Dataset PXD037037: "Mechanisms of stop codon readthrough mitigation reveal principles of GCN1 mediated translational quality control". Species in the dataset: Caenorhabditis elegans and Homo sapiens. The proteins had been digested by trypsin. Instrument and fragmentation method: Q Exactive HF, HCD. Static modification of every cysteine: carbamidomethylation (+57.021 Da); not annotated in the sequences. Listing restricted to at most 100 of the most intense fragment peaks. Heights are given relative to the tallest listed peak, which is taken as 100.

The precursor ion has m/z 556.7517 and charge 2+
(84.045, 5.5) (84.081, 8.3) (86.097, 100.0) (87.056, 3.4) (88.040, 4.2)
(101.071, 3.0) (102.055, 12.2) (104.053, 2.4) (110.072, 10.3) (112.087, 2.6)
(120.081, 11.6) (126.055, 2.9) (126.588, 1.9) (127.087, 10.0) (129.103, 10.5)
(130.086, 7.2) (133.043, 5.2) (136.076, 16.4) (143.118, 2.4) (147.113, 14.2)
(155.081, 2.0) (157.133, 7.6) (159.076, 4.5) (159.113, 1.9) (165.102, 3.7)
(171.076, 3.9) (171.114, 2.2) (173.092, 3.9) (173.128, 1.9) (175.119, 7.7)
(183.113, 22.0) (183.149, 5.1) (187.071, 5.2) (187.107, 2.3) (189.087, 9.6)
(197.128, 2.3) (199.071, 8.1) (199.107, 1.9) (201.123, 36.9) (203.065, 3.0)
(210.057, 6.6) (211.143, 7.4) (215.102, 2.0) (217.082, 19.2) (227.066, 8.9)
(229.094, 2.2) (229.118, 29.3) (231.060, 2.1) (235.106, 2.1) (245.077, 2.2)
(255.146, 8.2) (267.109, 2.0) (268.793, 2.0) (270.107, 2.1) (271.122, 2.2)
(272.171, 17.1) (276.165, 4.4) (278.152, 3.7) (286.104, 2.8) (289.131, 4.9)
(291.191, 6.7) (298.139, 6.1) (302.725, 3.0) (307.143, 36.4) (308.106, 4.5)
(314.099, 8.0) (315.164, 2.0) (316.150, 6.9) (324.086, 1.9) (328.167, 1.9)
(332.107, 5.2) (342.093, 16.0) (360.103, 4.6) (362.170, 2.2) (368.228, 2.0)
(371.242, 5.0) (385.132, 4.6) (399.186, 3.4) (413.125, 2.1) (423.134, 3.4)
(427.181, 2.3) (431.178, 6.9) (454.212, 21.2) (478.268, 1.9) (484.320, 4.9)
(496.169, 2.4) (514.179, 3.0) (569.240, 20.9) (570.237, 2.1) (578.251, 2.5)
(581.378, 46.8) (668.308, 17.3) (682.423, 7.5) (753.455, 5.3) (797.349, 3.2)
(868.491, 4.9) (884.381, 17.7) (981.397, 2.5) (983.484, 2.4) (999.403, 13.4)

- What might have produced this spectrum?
  #1 LDSEVDFCK 99%

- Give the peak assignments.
  86.10 -> immonium L/I | 201.12 -> a2 | 307.14 -> y2 | 229.12 -> b2 | 454.21 -> y3 | 569.24 -> y4 | 217.08 -> internal-SE | 884.38 -> y7 | 668.31 -> y5 | 147.11 -> y1 | 999.40 -> y8 | 102.06 -> immonium E | 120.08 -> immonium F | 129.10 -> y1-H2O | 189.09 -> internal-SE-CO | 84.08 -> immonium K-NH3 | 199.07 -> internal-SE-H2O | 314.10 -> internal-DSE-H2O | 130.09 -> y1-NH3 | 316.15 -> b3 | 431.18 -> internal-DSEV | 298.14 -> b3-H2O | 84.05 -> immonium E-H2O | 133.04 -> immonium C(cam) | 332.11 -> internal-DSE | 289.13 -> y2-H2O | 308.11 -> internal-FC | 88.04 -> immonium D | 423.13 -> internal-DFC | 797.35 -> y6 | 203.07 -> internal-DS | 981.40 -> y8-H2O | 187.11 -> internal-VD-CO | 427.18 -> b4-H2O | 362.17 -> internal-VDF | 215.10 -> internal-VD
Probable second peptide in the scan: EDDATPLVPR (2+, m/z 556.78): 175.12 -> y1 | 245.08 -> b2 | 272.17 -> y2 | 360.10 -> b3 | 371.24 -> y3 | 484.32 -> y4 | 581.38 -> y5 | 682.42 -> y6 | 868.49 -> y8